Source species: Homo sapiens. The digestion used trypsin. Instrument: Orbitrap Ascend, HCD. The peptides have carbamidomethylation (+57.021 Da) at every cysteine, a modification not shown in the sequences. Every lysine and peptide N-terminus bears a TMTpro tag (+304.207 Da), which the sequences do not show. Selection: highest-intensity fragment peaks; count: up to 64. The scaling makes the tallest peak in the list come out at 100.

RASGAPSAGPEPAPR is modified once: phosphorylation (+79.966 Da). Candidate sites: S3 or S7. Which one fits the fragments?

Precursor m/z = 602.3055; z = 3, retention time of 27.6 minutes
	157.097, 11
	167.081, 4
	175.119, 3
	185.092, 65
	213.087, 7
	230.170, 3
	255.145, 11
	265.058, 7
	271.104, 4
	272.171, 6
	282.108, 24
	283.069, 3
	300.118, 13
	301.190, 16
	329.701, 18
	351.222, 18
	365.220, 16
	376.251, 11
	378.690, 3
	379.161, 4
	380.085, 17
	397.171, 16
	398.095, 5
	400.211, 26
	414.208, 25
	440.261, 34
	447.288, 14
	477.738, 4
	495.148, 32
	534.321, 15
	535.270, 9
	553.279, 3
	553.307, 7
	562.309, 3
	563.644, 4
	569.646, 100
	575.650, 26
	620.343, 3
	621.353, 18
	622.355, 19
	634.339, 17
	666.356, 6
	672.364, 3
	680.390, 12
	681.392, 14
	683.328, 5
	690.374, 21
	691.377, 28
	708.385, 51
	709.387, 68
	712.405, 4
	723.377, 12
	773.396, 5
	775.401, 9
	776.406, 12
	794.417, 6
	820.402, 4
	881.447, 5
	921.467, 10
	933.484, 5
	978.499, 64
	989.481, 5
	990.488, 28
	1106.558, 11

With the modification at S3, the peptide reads RAS(+79.97)GAPSAGPEPAPR. S3, not S7, is consistent with b5++ at 414.208, y10 at 978.499 and y12 at 1106.558.

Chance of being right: 99%
Assignments:
- y1, 175.119
- y2, 272.171
- y4, 440.261
- y6, 666.356
- y7, 723.377
- y8, 794.417
- y9, 881.447
- y10, 978.499
- y12, 1106.558
- b4++, 378.690
- b5++, 414.208
- b11++, 683.328
- y2-NH3, 255.145
- y8-H2O, 776.406
- b3-H3PO4++, 301.190
- b4-H3PO4++, 329.701
- b5-H3PO4++, 365.220
- b11-H3PO4++, 634.339
- prec-H3PO4+++, 569.646